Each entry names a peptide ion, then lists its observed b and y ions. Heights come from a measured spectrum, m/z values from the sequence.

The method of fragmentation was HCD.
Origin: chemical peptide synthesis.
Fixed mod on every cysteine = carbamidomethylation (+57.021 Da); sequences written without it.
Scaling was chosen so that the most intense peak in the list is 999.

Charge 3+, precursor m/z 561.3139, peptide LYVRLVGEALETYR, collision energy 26
```
175.12;65 y1
220.12;7 y3++
266.67;11 b4++
277.15;231 b2
284.64;13 y4++
323.21;32 b5++
338.18;75 y2
341.18;143 y5++
372.74;32 b6++
376.22;12 b3
376.70;33 y6++
401.25;19 b7++
439.23;388 y3
465.77;156 b8++
469.73;5 y8++
501.29;165 b9++
519.27;8 y9++
532.32;38 b4
557.83;20 b10++
568.27;926 y4
622.36;10 b11++
645.41;76 b5
653.86;100 y11++
672.88;7 b12++
681.36;406 y5
703.39;999 y12++
744.48;142 b6
752.39;203 y6
754.41;4 b13++
784.93;411 y13++
801.50;78 b7
881.44;22 y7
930.54;227 b8
938.46;162 y8
1001.58;381 b9
1037.53;7 y9
1114.66;43 b10
1150.61;3 y10
1243.70;3 b11
```

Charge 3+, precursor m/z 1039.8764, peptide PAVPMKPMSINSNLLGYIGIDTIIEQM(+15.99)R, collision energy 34
```
169.10;999 b2
175.12;176 y1
268.17;688 b3
322.15;38 y2
365.22;38 b4
450.21;116 y3
496.26;52 b5
579.26;177 y4
596.31;44 y10++
624.35;81 b6
627.32;48 b12++
684.34;171 b13++
692.34;174 y5
740.89;197 b14++
797.43;35 b15++
805.42;56 y6
852.45;42 b8
906.47;138 y7
907.47;69 b17++
939.48;71 b9
1021.50;194 y8
1052.56;109 b10
1134.58;46 y9
1191.60;398 y10
1253.64;53 b12
1304.69;132 y11
1367.68;61 b13
1467.75;46 y12
1524.77;141 y13
```

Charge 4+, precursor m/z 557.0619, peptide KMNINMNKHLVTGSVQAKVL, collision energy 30
```
132.10;300 y1
231.17;160 y2
279.68;135 y5++
329.22;153 y6++
359.27;243 y3
374.19;51 b3
408.88;58 b10+++
430.30;559 y4
441.91;48 b11+++
451.77;53 y9++
475.59;36 b12+++
487.27;85 b4
494.60;69 b13+++
523.61;164 b14+++
556.28;216 b9++
556.63;498 b15+++
558.36;749 y5
599.32;108 b16+++
601.31;88 b5
612.82;501 b10++
657.43;89 y6
662.35;373 b11++
698.72;132 b19+++
699.72;42 y19+++
712.88;117 b12++
741.39;164 b13++
744.46;43 y7
784.91;999 b14++
801.48;88 y8
834.44;261 b15++
898.47;90 b16++
902.53;98 y9
933.99;117 b17++
974.49;65 b8
```

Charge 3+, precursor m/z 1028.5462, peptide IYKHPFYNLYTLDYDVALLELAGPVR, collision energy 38
```
175.12;493 y1
274.19;27 y2
277.15;172 b2
371.24;237 y3
405.25;38 b3
428.26;978 y4
499.30;636 y5
532.27;84 b8++
542.31;168 b4
588.81;115 b9++
612.38;878 y6
670.35;68 b10++
720.87;78 b11++
741.43;944 y7
777.41;33 b12++
786.43;64 b6
834.92;78 b13++
854.51;999 y8
916.46;24 b14++
949.49;69 b7
967.59;736 y9
973.97;76 b15++
1038.63;996 y10
1063.54;171 b8
1137.70;382 y11
1149.60;59 y20++
1176.62;167 b9
1252.73;355 y12
1339.68;115 b10
1415.79;222 y13
1440.73;60 b11
1530.82;148 y14
1643.90;66 y15
1668.84;38 b13
1744.95;36 y16
```